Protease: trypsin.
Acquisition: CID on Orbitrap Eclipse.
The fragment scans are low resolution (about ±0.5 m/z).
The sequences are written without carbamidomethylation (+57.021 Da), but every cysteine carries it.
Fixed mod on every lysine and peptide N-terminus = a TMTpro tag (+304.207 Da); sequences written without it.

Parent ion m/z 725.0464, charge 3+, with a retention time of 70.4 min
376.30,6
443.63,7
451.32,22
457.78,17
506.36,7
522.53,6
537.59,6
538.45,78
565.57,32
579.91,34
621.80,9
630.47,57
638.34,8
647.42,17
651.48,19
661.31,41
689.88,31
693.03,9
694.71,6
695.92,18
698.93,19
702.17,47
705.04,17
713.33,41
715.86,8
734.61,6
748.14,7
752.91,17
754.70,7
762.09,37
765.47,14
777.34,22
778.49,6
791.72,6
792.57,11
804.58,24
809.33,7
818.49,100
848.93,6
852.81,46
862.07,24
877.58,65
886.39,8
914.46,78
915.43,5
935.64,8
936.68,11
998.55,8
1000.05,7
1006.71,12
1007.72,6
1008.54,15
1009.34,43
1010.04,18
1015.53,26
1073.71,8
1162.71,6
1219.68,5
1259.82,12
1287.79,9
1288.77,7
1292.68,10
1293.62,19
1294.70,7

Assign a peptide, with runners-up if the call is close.
1. MEPDHPFYSNISK (very high, 99%)

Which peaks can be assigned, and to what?
y1 451.32 | b5^2+ 457.78 | b6^2+ 506.36 | y2 538.45 | b2 565.57 | b7^2+ 579.91 | y8^2+ 630.47 | y3 651.48 | b8^2+ 661.31 | b9-18^2+ 695.92 | y9^2+ 698.93 | b9^2+ 705.04 | b10-18^2+ 752.91 | b10^2+ 762.09 | y4 765.47 | b4 777.34 | b4 isotope 778.49 | b11^2+ 818.49 | y5 or b12-18^2+ 852.81 | b12^2+ 862.07 | b5 914.46 | b5 isotope 915.43 | y6-17 998.55 | y6 1015.53 | y7 1162.71 | y8 1259.82

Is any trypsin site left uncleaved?
Zero missed sites.